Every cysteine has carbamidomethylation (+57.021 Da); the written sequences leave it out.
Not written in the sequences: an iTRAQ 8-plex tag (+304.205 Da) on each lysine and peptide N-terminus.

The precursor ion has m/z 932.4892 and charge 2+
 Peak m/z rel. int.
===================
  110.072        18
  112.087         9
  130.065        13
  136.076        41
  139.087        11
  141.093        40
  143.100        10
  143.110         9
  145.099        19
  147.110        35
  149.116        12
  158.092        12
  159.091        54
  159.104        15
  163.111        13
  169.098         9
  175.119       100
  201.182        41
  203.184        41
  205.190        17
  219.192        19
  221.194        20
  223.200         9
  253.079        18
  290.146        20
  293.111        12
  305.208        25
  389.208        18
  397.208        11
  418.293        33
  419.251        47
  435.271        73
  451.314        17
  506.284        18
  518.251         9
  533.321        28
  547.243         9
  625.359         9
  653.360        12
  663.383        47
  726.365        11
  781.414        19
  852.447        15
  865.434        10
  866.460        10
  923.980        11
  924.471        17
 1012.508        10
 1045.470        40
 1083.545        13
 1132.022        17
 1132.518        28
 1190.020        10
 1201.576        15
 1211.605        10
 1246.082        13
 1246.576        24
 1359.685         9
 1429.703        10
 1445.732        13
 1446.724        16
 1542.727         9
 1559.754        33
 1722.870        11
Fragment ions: 175.119 -> y1, 435.271 -> y3, 663.383 -> y5, 865.434 -> y7, 1012.508 -> y8, 1083.545 -> y9, 1211.605 -> y10, 419.251 -> b1, 506.284 -> b2, 653.360 -> b3, 781.414 -> b4, 852.447 -> b5, 1201.576 -> b8, 1429.703 -> b10, 158.092 -> y1-NH3, 625.359 -> a3, 112.087 -> imm. R-NH3
Best match: NSFQAFSDLDFIR (confidence 0.90)
Modifications: only the fixed ones
Formula: C78[13C]7H126N21[15N]O25
Calculated mass: 1862.9470 Da
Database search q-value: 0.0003
Organism: Penaeus vannamei
Observed mass: 1862.964 Da

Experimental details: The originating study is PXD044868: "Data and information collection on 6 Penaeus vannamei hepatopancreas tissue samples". Taxonomy: Penaeus vannamei. Sample conditions: material: hepatopancreas; treatment: white spot syndrome virus infection; time: 12 h post infection. Protease used: trypsin. Instrument used: Q Exactive HF.